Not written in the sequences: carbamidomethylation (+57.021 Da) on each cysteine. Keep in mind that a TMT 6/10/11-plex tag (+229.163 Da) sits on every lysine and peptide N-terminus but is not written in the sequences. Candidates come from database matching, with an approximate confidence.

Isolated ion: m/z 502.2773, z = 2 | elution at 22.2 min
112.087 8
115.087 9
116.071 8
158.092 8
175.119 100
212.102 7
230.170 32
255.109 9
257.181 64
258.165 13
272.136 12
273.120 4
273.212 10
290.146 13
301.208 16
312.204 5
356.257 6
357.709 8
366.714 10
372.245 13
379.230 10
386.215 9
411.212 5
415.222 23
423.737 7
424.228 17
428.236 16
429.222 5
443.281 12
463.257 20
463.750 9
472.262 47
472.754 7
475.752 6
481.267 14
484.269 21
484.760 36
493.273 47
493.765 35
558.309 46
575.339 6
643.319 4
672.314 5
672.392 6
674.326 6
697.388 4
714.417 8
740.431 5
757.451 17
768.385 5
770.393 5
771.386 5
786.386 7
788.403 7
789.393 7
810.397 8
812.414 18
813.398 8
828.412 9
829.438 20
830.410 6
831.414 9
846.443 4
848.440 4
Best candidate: AAADRDR
Estimated confidence: almost certain
Modifications: only the fixed ones | Calculated mass: 1002.5409 Da | Precursor mass error: -0.9 ppm | Intensity explained: 49% | Bonds covered: 6 of 6 | Organism: Homo sapiens | Residues whose order the peaks leave open: none
Explained peaks: 175.119 is y1; 290.146 is y2; 301.208 is b1; 372.245 is b2; 443.281 is b3; 558.309 is b4; 714.417 is b5; 357.709 is b5 2+; 829.438 is b6; 415.222 is b6 2+; 158.092 is y1-NH3; 272.136 is y2-H2O; 273.120 is y2-NH3; 428.236 is y3-H2O; 429.222 is y3-NH3; 697.388 is b5-NH3; 812.414 is b6-NH3; 273.212 is a1; 493.273 is precursor-H2O 2+; 493.765 is precursor-NH3 2+; 112.087 is immonium R-NH3; 230.170 is cleaved tag

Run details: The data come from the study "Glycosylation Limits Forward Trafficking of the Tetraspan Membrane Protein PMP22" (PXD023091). The sample material stems from Homo sapiens. The sample: strain: HEK293; material: cell lysate; treatment: anti-myc co-immunoprecipitation (PMP22 bait); extract: anti-myc immunoprecipitate; method: TMT 6-plex, MudPIT LC-MS/MS. The enzyme used for digestion was trypsin. Dissociation method: HCD.